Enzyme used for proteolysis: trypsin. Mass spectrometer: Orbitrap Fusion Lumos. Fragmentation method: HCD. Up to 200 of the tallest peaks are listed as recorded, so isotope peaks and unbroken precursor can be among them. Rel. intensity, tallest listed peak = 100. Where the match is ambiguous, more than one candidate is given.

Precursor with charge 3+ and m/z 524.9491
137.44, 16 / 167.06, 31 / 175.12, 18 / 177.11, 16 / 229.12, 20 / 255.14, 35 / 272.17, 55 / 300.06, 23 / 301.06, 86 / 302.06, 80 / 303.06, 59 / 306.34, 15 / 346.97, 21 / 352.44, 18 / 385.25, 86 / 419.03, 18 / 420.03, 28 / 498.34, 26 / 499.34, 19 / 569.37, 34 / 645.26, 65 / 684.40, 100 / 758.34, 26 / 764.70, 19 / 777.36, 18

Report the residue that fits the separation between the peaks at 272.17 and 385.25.
Observed 113.08, residue mass 113.08, matched to leucine or isoleucine (L/I).

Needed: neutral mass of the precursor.
1571.825 Da, the result of (m/z minus 1.00728) times 3.

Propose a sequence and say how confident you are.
{"EDFRDLLDALLPR": "confident"}

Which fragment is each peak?
175.12 y1
229.12 DL internal
255.14 y2-NH3
272.17 y2
385.25 y3
498.34 y4
569.37 y5
645.26 b5-H2O
684.40 y6
758.34 b6-H2O

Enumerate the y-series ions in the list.
y1, y2, y3, y4, y5 and y6.

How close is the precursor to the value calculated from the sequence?
Compared with the calculated m/z (524.9509), the error amounts to -3.4 ppm.

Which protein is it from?
U6 snRNA phosphodiesterase 1 (Usb1, Q91W78), residues 95 to 107.